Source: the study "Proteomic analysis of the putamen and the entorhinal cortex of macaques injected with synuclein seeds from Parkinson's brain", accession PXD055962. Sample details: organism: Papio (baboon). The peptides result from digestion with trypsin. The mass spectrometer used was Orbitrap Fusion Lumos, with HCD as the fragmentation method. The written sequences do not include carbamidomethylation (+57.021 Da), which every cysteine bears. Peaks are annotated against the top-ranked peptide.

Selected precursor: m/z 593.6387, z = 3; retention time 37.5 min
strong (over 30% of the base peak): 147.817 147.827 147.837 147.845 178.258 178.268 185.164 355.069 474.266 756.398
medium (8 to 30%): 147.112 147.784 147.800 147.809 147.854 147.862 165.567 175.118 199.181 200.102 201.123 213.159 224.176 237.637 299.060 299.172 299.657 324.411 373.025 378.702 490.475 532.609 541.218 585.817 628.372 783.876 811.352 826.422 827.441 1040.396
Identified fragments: 175.118 -> y1 +R, 756.398 -> y6, 378.702 -> y6++, 827.441 -> y7 +A, 783.876 -> y15++, 213.159 -> b2 +VI, 185.164 -> a2
Top candidate: VIPEDGAAAQAPEQVQR
Match probability: 0.90
Molecular formula: C75H123N23O27
Mass error: -0.9 ppm
Explained intensity: 19%
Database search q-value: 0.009